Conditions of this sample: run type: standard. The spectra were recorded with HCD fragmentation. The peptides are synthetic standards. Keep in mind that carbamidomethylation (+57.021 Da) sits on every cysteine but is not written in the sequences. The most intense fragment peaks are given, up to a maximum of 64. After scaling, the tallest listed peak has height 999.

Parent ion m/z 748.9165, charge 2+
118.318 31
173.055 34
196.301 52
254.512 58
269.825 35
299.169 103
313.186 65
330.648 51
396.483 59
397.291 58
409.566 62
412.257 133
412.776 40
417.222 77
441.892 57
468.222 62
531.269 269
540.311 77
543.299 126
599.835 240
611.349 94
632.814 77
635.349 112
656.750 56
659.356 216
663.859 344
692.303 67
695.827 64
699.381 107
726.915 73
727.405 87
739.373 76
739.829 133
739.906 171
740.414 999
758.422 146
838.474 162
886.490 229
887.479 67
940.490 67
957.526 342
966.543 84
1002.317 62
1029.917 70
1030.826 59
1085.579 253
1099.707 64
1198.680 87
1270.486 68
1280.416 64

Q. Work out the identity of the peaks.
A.
m/z 417.222: y3
m/z 531.269: y4
m/z 659.356: y5
m/z 758.422: y6
m/z 886.490: y7
m/z 957.526: y8
m/z 1085.579: y9
m/z 543.299: y9^2
m/z 1198.680: y10
m/z 599.835: y10^2
m/z 635.349: y11^2
m/z 663.859: y12^2
m/z 699.381: y13^2
m/z 299.169: b4
m/z 412.257: b5
m/z 540.311: b6
m/z 611.349: b7
m/z 838.474: b9
m/z 940.490: y8-NH3
m/z 739.906: prec-H2O^2
m/z 740.414: prec-NH3^2
m/z 313.186: internal ALQ

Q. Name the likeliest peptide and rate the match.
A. VAGALQAQVKNNQR (prob. 99%)

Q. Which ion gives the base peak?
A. The peak at m/z 740.414 belongs to prec-NH3^2, i.e. the whole peptide after loss of ammonia.

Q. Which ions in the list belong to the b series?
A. b4, b5, b6, b7 and b9.

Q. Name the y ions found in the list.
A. y3, y4, y5, y6, y7, y8, y9, y10, y11, y12 and y13.